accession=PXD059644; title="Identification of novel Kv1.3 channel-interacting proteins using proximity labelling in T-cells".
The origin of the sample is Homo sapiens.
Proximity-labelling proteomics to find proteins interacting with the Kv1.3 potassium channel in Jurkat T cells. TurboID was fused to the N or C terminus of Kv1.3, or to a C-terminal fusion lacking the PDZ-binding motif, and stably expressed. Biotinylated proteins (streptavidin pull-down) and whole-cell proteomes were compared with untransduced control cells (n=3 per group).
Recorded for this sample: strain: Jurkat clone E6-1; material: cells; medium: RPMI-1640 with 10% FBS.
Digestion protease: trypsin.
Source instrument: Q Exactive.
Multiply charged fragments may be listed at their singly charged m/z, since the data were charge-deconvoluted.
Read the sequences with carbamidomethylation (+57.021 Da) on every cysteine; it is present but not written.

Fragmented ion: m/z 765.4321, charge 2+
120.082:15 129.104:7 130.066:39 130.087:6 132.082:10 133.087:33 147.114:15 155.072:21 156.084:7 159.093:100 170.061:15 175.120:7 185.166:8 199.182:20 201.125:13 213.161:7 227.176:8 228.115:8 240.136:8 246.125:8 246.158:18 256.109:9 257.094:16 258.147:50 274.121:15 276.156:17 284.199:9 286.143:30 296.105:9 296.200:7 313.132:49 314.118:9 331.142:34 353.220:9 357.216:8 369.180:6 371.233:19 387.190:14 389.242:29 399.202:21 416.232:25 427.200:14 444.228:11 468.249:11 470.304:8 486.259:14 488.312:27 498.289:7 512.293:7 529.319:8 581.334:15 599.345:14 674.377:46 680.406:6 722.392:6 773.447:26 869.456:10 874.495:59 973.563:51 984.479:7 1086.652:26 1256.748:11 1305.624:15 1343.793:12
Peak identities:
147.114,y1 +K
276.156,y2 +E
389.242,y3 +L
488.312,y4 +V
674.377,y6 +GE
773.447,y7 +V
874.495,y8 +T
973.563,y9 +V
1086.652,y10 +L
1256.748,y12 +GL
1343.793,y13 +S
274.121,b2 +WS
331.142,b3 +G
444.228,b4 +L
129.104,y1-H2O
130.087,y1-NH3
258.147,y2-H2O
371.233,y3-H2O
470.304,y4-H2O
599.345,y5-H2O
256.109,b2-H2O
313.132,b3-H2O
246.125,a2
416.232,a4
185.166,internal-LV-CO
199.182,internal-LL-CO
201.125,internal-VT
213.161,internal-LV
227.176,internal-LL
284.199,internal-GLL
286.143,internal-VGE
357.216,internal-VTVG
387.190,internal-TVGE
159.093,Imm-W
ID: WSGLLVTVGEVLEK
How sure: 99%
Modifications: none
Precursor mass error: -0.3 ppm
Bonds covered: 12 of 13
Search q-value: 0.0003
From protein: Protein PRRC1 (PRRC1, Q96M27)
Position in protein: 389-402
Organism: Homo sapiens
Neutral mass: 1528.850 Da